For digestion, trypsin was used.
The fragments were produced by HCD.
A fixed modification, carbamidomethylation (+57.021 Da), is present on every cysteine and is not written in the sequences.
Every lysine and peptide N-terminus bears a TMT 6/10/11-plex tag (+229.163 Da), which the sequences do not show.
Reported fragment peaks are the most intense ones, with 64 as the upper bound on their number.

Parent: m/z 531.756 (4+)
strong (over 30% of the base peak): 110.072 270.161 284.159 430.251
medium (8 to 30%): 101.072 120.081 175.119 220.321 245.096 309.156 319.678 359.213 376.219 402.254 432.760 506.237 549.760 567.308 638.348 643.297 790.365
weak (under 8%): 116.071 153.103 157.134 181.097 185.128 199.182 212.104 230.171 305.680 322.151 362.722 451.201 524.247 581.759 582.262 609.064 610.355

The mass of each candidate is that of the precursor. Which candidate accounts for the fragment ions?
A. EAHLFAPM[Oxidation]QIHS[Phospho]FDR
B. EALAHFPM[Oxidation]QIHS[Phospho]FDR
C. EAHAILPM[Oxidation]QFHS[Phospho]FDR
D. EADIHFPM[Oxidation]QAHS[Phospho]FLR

EAHAILPM[Oxidation]QFHS[Phospho]FDR, listed as C. Matched fragment ions of the b and y series: 5 for A, 4 for B, 9 for C and 4 for D.

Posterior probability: 0.99
Fragment ions:
  110.072 imm. H
  284.159 b3²⁺
  430.251 b2
  319.678 b4²⁺
  175.119 y1
  359.213 b1
  567.308 b3
  643.297 y5-H3PO4
  506.237 y4-H3PO4
  376.219 b5²⁺
  638.348 b4
  402.254 a2
  790.365 y6-H3PO4
  120.081 imm. F
  432.760 b6²⁺
  101.072 imm. Q
  245.096 internal PM[Oxidation]
  230.171 intact tag
  157.134 internal AI-CO
  185.128 internal AI
  582.262 y9-H3PO4²⁺ isotope
  581.759 y9-H3PO4²⁺
  322.151 y5-H3PO4²⁺
  610.355 a4